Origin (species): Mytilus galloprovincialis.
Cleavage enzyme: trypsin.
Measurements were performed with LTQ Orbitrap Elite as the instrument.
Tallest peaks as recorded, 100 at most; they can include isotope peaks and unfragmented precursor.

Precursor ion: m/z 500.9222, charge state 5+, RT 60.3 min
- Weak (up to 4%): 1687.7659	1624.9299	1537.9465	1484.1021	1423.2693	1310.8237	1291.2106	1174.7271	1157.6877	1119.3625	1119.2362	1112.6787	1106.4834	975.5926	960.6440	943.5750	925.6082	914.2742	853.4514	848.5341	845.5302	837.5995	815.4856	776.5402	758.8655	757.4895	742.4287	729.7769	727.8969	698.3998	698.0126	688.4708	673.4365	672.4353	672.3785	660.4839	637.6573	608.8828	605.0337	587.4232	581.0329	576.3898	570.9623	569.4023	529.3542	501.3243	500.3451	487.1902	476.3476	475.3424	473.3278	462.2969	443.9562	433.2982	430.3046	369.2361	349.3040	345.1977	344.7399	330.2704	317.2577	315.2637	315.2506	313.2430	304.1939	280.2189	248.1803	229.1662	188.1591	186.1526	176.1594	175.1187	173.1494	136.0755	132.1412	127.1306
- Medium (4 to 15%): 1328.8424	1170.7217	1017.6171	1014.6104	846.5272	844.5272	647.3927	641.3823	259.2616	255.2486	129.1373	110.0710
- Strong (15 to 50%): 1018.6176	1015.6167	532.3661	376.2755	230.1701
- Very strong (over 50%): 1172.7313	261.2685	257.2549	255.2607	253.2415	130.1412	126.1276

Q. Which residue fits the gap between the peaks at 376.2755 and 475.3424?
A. The gap equals 99.0669 and corresponds to valine (V), which has a residue mass of 99.0684.

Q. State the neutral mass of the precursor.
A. By the relation M = (m/z − 1.00728) × 5, M is 2499.575 Da.

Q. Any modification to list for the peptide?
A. Yes, a TMT 6/10/11-plex tag on the N-terminus, a TMT 6/10/11-plex tag on K1, a TMT 6/10/11-plex tag on K4, a TMT 6/10/11-plex tag on K9, deamidation on N10 and a TMT 6/10/11-plex tag on K13.

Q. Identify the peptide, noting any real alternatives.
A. [TMT6plex]-K[TMT6plex]TAK[TMT6plex]PDPAK[TMT6plex]N[Deamidated]GVK[TMT6plex]
Match probability: 99%

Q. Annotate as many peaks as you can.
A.
reporter 126.1276
reporter 127.1306
reporter 129.1373
reporter 130.1412
intact tag 230.1701
b2++ 344.7399
y1 376.2755
y2 475.3424
y2 M+1 476.3476
y3 532.3661
b1 587.4232
y11+++ 605.0337
y4 647.3927
a2 660.4839
b2 688.4708
y7 1172.7313
b6-H2O 1310.8237
b6 1328.8424

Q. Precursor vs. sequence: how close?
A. That is an error of -0.7 ppm, since the calculated m/z is 500.9225.

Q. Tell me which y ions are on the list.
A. y1, y2, y3, y4, y7 and y11.

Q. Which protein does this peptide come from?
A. Microtubule-associated protein 1 (MGAL_10B001951, A0A8B6FCP0), residues 1332 to 1344.

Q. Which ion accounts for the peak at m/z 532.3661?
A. The ion observed at m/z 532.3661 is y3. It represents the last 3 residues (GVK), charge 1+.